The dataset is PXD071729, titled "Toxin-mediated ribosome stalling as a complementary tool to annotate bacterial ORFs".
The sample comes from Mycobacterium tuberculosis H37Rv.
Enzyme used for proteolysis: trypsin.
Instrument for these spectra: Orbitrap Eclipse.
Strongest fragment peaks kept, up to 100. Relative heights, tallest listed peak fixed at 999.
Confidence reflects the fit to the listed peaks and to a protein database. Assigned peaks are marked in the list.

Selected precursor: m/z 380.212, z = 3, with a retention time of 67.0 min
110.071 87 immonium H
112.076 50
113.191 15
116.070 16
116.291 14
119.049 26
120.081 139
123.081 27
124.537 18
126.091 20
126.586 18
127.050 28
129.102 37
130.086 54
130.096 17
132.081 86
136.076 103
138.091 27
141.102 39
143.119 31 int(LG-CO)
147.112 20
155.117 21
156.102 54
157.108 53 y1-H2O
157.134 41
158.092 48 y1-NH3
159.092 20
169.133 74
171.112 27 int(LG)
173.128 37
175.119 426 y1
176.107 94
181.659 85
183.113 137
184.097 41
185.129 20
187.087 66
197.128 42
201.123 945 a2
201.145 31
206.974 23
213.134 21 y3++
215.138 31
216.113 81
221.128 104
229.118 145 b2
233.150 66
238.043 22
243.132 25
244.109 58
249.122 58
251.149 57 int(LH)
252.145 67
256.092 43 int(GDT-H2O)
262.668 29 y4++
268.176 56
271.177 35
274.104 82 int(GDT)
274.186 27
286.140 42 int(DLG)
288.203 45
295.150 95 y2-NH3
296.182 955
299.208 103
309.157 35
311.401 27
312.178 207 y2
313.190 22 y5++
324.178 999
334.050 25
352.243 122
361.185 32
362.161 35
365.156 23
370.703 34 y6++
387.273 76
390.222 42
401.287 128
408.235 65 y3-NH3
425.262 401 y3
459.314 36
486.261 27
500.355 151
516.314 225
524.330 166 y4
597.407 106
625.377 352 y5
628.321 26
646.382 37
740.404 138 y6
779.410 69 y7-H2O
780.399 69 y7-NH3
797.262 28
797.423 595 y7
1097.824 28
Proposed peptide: IDLGDTVLHR
Confidence: secure
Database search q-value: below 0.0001; Order not fixed by the main ion series: I1-D2